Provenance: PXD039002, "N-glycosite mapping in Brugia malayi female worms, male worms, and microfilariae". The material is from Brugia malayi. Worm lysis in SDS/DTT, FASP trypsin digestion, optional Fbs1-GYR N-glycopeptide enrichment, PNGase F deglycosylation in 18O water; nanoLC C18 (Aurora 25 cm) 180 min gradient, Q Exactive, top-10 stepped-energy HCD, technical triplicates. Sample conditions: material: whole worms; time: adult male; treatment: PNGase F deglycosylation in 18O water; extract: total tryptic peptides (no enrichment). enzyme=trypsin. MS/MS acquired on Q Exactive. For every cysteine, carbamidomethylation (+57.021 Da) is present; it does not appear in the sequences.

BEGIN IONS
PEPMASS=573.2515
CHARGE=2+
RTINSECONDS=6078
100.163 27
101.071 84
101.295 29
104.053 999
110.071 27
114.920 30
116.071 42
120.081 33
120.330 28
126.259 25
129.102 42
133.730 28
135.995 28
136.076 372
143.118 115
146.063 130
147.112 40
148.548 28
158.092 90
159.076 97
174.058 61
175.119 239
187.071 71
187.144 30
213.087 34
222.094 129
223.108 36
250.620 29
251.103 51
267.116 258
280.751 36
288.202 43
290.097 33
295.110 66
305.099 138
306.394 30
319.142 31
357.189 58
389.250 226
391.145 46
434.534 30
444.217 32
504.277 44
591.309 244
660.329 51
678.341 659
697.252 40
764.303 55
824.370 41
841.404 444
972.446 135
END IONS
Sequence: [Acetyl]-MMYSSDTIR (prob. 0.99)
Mass error: -0.7 ppm; Matched intensity: 77%; Cleavages seen: 8 of 8; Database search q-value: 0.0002; Measured neutral mass: 1144.488 Da; Residues whose order the peaks leave open: none
Interpreted peaks: 104.05 (Imm-M); 136.08 (Imm-Y); 146.06 (a1); 158.09 (y1-NH3); 174.06 (b1); 175.12 (y1); 223.11 (int YS-CO); 251.10 (int YS); 267.12 (int MY-CO); 288.20 (y2); 290.10 (int SSD); 295.11 (int MY); 305.10 (b2); 389.25 (y3); 391.15 (int SSDT); 504.28 (y4); 591.31 (y5); 660.33 (y6-H2O); 678.34 (y6); 824.37 (y7-NH3); 841.40 (y7); 972.45 (y8)